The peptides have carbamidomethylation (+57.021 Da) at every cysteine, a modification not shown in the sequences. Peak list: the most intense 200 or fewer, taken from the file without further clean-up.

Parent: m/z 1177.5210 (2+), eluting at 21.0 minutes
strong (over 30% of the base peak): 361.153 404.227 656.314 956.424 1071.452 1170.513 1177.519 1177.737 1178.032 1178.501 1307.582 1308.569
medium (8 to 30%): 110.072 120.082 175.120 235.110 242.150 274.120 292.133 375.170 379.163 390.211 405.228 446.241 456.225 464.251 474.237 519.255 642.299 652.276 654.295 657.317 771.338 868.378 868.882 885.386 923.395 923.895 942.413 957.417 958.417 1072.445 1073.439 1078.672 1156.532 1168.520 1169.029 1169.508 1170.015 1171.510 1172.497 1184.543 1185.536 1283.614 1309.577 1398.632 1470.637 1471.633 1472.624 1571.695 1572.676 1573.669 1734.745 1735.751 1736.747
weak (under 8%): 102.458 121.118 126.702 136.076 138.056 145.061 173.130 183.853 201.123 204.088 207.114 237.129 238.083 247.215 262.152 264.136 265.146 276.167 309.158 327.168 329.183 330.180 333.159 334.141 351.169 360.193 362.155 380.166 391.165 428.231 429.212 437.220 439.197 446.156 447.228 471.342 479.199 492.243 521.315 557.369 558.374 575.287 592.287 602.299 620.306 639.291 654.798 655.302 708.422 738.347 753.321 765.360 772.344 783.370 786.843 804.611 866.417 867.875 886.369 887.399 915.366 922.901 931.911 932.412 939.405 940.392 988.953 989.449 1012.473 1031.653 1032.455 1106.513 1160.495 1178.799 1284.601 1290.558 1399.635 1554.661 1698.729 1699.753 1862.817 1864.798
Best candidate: unknown
Measured neutral mass: 2353.027 Da

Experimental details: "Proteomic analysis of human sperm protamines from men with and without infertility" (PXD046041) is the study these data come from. Species: Homo sapiens. Sample conditions: material: sperm; extract: acid-extracted protamines, gel bands of protamine 1 and 2. The peptides result from digestion with trypsin. Mass spectrometer used: Orbitrap Fusion Lumos.